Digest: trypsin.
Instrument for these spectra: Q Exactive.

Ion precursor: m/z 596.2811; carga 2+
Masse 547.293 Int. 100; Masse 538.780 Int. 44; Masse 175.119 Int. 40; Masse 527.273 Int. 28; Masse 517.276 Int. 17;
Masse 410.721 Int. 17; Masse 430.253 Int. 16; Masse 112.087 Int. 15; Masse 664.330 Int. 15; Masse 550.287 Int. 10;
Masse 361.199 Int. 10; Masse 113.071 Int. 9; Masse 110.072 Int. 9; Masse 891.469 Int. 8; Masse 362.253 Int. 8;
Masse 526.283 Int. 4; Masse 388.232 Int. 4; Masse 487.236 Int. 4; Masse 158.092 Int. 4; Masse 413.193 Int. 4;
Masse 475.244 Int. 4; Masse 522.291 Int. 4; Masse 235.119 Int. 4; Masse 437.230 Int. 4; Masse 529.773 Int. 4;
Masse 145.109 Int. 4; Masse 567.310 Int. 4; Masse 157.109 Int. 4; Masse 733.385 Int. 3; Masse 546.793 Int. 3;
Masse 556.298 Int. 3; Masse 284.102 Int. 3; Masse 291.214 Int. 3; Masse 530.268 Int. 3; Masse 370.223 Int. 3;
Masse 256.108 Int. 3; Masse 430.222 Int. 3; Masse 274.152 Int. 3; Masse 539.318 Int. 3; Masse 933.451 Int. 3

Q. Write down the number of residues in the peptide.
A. Residues: 7.

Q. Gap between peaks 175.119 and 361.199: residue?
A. A gap of 186.080 fits tryptophan (W), residue mass 186.079.

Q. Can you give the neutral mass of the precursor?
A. Computed: 1190.548 Da. Method: (m/z − 1.00728) × 2.

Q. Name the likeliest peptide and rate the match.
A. {"[iTRAQ4plex]-ERHPS[Phospho]WR": "secure"}

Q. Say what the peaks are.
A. 110.072 (immonium H), 112.087 (immonium R-17), 145.109 (whole tag), 157.109 (y1-18), 158.092 (y1-17), 175.119 (y1), 235.119 (HP internal), 274.152 (b1), 361.199 (y2), 410.721 (y6-98^2), 430.222 (y3-98), 430.253 (b2), 527.273 (y4-98), 539.318 (a3), 547.293 (precursor-98^2), 550.287 (b3-17), 567.310 (b3), 664.330 (y5-98), 733.385 (b5-98)

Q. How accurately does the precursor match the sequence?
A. Expected m/z 596.2807; deviation +0.7 ppm.